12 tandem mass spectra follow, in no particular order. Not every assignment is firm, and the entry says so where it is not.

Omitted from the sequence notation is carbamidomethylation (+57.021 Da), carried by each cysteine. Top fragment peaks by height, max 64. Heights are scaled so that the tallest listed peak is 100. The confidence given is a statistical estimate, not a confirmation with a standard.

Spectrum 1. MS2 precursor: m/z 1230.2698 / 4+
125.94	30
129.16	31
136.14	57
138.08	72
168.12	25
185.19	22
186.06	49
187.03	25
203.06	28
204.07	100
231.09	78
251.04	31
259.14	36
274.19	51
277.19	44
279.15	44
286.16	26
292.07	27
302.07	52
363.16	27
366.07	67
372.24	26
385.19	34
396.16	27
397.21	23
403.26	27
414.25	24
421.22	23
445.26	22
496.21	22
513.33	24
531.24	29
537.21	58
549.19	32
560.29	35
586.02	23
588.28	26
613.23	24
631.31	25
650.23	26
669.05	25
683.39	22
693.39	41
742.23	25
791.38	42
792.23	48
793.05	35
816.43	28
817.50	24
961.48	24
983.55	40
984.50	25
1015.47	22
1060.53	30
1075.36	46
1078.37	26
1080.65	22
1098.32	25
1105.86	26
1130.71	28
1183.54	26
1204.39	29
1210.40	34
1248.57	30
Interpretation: no peptide assigned

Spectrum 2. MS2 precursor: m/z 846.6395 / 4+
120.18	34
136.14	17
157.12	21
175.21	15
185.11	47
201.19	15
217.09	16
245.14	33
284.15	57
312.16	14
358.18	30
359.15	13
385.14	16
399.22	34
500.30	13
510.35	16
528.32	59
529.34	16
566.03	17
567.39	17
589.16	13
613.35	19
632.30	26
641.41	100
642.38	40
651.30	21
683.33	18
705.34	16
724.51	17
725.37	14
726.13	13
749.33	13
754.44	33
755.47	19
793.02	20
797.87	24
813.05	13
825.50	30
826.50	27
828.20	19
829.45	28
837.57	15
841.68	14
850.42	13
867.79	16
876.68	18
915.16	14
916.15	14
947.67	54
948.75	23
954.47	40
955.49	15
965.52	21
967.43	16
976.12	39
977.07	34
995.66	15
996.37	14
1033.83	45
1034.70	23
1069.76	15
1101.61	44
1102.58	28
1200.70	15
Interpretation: SPVPFLPGTS[Phospho]PSADGPDSFSCVFEAILESHR
P(correct): 85%
Also possible: SPVPFLPGTSPS[Phospho]ADGPDSFSCVFEAILESHR [10%]
Species: Homo sapiens; Residues whose order the peaks leave open: S1-P2, P4-A13, P16-D17, S20-C21, I26-E28
Identified fragments for the leading candidate:
120.18 → imm(F)
157.12 → a2+ or y1-H2O+
175.21 → y1+
185.11 → b2+
284.15 → b3+
312.16 → y2+
399.22 → y3+
500.30 → a5+
510.35 → b5-H2O+ or y4-H2O+
528.32 → y4+ or b5+
632.30 → y16+++
641.41 → y5+ or b6+
724.51 → y12++
754.44 → y6+
755.47 → y6+ iso1
797.87 → y13++
825.50 → y7+
841.68 → y14++
947.67 → y16++
954.47 → y8+
955.49 → y8+ iso1
965.52 → b10-H3PO4+
976.12 → y17++
1033.83 → y18++
1101.61 → y9+
1102.58 → y9+ iso1
1200.70 → y10+

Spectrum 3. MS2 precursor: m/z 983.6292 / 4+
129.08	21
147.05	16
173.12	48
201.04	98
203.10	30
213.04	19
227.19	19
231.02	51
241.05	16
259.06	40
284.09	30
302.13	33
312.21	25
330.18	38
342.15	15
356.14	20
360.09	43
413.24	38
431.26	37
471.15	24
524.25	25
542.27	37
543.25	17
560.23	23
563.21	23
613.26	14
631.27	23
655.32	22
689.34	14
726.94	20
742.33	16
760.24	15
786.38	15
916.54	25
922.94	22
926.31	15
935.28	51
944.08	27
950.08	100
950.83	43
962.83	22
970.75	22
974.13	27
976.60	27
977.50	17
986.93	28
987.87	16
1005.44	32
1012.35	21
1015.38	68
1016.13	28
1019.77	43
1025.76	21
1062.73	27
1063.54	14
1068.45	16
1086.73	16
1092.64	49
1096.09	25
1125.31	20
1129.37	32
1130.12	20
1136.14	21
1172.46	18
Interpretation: not identified

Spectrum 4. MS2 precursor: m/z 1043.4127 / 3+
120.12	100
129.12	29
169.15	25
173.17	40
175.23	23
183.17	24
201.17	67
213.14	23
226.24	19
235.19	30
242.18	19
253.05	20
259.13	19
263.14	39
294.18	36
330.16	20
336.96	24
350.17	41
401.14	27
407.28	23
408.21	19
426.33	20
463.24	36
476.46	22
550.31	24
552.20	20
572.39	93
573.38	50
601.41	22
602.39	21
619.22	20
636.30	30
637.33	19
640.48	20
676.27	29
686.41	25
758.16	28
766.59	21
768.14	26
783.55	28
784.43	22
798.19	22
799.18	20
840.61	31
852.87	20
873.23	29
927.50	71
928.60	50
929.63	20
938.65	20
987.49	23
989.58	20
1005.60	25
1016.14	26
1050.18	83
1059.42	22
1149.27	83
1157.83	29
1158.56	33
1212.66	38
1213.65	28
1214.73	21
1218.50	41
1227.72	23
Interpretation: no reliable match

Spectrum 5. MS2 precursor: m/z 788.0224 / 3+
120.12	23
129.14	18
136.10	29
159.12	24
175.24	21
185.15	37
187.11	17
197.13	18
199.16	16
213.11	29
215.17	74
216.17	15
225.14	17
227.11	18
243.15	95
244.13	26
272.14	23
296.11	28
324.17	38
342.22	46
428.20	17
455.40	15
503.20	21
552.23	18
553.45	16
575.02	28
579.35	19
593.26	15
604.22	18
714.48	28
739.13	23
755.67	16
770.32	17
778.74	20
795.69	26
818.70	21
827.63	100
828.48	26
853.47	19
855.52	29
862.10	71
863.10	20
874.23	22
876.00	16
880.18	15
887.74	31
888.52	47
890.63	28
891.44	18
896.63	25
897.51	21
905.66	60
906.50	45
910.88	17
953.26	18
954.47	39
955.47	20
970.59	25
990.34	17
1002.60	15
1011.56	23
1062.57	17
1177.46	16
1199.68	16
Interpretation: ELVLSS[Phospho]PEDLTQDFEEM[Oxidation]KR
P(correct): 95%
Species: Homo sapiens; Residues whose order the peaks leave open: E1-L2, P7-E8, D9-L10, T11-Q12, F14-E15, E16-K18
Identified fragments:
120.12 → imm(F)
175.24 → y1+
215.17 → a2+
225.14 → b2-H2O+
243.15 → b2+
324.17 → b3-H2O+
342.22 → b3+
455.40 → b4+
552.23 → y13+++
579.35 → y4+
714.48 → y11++
755.67 → precursor-H3PO4+++
827.63 → y13++
855.52 → y6+
862.10 → y14-H3PO4++
905.66 → y15-H3PO4++
910.88 → y14++
954.47 → y15++
970.59 → y7+
1199.68 → y9+

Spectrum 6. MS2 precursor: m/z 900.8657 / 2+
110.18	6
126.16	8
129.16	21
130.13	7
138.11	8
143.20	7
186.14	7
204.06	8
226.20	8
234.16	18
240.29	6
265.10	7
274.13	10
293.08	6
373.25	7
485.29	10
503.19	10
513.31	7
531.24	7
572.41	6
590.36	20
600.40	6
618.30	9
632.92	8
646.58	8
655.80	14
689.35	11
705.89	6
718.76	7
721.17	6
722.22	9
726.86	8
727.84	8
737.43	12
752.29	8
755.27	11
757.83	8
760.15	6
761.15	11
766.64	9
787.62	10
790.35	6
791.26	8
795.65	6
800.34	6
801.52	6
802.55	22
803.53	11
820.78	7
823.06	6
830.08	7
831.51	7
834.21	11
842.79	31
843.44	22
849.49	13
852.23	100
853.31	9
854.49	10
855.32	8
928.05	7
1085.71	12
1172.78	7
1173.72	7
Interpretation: EYTHSHVCVSAS[Phospho]ESK
P(correct): 65%
Also possible: EYTHSHVCVS[Phospho]ASESK [30%]
Species: Homo sapiens
Identified fragments for the leading candidate:
110.18 → imm(H)
129.16 → y1-H2O+
234.16 → y2+
265.10 → a2+
293.08 → b2+
503.19 → y5-H3PO4+ or a4+
531.24 → b4+
590.36 → y6-H3PO4+ or a5+
600.40 → b5-H2O+
618.30 → b5+
689.35 → y7-H3PO4+
705.89 → y13-H3PO4++
737.43 → b6-H2O+
755.27 → b6+
787.62 → y14-H3PO4++ or y7+
849.49 → y8-H3PO4+
852.23 → precursor-H3PO4++
854.49 → b7+

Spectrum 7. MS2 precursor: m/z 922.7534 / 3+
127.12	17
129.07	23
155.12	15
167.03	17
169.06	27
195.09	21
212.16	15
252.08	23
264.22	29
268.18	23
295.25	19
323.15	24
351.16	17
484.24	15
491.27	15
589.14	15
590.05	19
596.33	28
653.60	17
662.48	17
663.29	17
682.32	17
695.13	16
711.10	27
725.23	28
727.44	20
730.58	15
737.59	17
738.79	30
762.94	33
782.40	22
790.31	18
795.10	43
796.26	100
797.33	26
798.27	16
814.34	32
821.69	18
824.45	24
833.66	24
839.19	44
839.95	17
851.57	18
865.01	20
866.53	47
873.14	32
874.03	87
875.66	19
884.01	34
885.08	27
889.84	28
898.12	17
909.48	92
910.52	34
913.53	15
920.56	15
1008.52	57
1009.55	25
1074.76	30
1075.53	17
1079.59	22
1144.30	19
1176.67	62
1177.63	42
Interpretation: unassigned

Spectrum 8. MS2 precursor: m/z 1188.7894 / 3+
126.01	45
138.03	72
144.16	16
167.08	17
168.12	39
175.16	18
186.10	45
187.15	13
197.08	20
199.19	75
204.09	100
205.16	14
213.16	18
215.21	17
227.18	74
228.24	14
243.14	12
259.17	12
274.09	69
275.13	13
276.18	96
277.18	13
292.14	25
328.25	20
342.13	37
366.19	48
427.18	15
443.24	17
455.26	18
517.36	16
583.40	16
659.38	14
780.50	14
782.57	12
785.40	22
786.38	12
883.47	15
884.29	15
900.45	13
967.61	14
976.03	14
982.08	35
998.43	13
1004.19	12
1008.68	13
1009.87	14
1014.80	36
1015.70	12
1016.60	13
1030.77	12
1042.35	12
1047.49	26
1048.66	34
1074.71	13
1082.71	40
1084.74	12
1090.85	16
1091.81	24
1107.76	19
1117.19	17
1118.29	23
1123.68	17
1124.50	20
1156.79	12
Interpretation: LLTPDEIKQS[Phospho]PDEFCHS[Phospho]DFEDASQGS[Phospho]DTR
P(correct): 35%
Also possible: LLTPDEIKQS[Phospho]PDEFCHS[Phospho]DFEDAS[Phospho]QGSDTR [30%]; LLTPDEIKQS[Phospho]PDEFCHSDFEDAS[Phospho]QGS[Phospho]DTR [25%]
Species: Homo sapiens
Identified fragments for the leading candidate:
175.16 → y1+
199.19 → a2+
227.18 → b2+
259.17 → y2-NH3+ or y5-H3PO4++
276.18 → y2+
328.25 → b3+
517.36 → y5-H3PO4+
782.57 → b7+
998.43 → y9-H2O+
1009.87 → y16++
1016.60 → y9+
1030.77 → b17-H3PO4++
1047.49 → y10-H3PO4+ or y25+++
1074.71 → y17++

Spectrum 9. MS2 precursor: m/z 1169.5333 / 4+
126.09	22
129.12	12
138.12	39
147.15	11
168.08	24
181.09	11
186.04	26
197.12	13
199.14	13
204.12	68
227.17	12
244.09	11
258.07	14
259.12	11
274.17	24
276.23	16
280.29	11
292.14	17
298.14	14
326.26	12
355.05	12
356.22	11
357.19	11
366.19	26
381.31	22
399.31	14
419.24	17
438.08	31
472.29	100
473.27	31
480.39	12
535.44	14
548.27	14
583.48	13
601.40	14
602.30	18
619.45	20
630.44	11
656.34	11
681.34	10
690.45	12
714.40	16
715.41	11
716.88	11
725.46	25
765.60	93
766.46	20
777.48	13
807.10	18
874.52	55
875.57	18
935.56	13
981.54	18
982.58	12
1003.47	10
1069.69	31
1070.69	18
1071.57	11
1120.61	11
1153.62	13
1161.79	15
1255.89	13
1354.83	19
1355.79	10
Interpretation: unassigned

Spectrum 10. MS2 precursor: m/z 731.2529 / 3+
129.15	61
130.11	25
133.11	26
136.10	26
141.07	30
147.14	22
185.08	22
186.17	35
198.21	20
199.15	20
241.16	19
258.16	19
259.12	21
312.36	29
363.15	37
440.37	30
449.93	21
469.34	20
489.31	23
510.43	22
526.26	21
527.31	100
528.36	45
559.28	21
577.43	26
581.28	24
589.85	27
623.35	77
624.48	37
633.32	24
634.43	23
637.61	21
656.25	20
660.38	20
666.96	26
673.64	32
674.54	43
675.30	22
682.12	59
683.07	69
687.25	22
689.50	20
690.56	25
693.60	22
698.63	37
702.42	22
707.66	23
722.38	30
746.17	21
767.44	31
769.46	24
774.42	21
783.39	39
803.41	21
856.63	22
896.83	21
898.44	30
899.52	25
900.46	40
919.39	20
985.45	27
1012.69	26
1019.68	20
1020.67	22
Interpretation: KGS[Phospho]LDS[Phospho]DNDDSDCPYSEK
P(correct): 90%
Also possible: KGS[Phospho]LDSDNDDS[Phospho]DCPYSEK [5%]
Species: Homo sapiens; Residues whose order the peaks leave open: K1-G2, S3-D5, S6-N8, S16-E17
Identified fragments for the leading candidate:
129.15 → y1-H2O+
136.10 → imm(Y)
147.14 → y1+
186.17 → b2+
258.16 → y2-H2O+
312.36 → y5++
363.15 → y3+
440.37 → b8-H3PO4++
449.93 → y7++
489.31 → b8++
526.26 → y4+
581.28 → b5+
623.35 → y5+
624.48 → y5+ iso1
656.25 → b12-H3PO4++ or y11-H2O++
698.63 → precursor-H3PO4+++
783.39 → y6+
898.44 → y7+
985.45 → y8+

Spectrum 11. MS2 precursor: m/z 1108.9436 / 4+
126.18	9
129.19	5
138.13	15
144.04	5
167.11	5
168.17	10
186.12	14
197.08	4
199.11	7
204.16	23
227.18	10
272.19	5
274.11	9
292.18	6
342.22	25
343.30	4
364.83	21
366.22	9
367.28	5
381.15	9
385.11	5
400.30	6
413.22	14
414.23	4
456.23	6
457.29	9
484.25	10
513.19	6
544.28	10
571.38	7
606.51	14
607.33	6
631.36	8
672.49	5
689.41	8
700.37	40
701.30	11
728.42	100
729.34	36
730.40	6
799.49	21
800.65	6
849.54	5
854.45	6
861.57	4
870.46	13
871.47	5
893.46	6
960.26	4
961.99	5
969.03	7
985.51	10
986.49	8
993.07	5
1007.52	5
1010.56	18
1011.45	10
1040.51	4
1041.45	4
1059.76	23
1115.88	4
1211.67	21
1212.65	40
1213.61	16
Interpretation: no reliable match

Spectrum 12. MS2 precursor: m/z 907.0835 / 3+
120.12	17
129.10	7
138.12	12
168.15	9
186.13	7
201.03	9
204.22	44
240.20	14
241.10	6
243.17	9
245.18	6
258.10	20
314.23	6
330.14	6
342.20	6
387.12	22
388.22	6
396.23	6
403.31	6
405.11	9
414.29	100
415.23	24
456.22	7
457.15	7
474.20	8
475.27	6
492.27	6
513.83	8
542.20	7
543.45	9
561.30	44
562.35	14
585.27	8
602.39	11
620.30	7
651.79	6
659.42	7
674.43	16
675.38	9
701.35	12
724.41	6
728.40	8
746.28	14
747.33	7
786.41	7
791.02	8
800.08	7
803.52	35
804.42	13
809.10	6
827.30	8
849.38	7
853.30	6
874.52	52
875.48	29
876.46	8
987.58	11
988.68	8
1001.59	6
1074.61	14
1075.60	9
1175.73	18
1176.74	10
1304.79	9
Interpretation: EQFSQGS[Phospho]PSNCLETSLAEIFPLGK
P(correct): 85%
Also possible: EQFSQGSPS[Phospho]NCLETSLAEIFPLGK [15%]
Species: Homo sapiens; Residues whose order the peaks leave open: E1-Q2, G6-L12, L16-A17, P21-L22, G23-K24
Identified fragments for the leading candidate:
120.12 → imm(F)
129.10 → y1-H2O+
186.13 → y2-H2O+
204.22 → y2+
240.20 → b2-H2O+
258.10 → b2+
387.12 → b3-H2O+
396.23 → y4-H2O+
405.11 → b3+
414.29 → y4+
415.23 → y4+ iso1
474.20 → b4-H2O+
492.27 → b4+
561.30 → y5+
562.35 → y5+ iso1
620.30 → b5+
674.43 → y6+
675.38 → y6+ iso1
746.28 → b7-H3PO4+
747.33 → b7-H3PO4+ iso1
786.41 → y7-NH3+
803.52 → y7+
804.42 → y7+ iso1
827.30 → b7-NH3+
987.58 → y9+
988.68 → y9+ iso1
1001.59 → y19-H3PO4++
1074.61 → y10+
1075.60 → y10+ iso1
1175.73 → y11+
1176.74 → y11+ iso1
1304.79 → y12+

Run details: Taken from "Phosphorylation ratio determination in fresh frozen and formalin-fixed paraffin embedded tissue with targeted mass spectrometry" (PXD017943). organism=Homo sapiens. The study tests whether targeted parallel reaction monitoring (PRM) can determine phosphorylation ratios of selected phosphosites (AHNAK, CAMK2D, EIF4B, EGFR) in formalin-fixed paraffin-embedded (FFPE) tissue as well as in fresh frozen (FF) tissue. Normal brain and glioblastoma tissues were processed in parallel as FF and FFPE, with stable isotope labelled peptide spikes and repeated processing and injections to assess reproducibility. Data acquired on Orbitrap Fusion Lumos. Fragment tolerance: 0.5 m/z.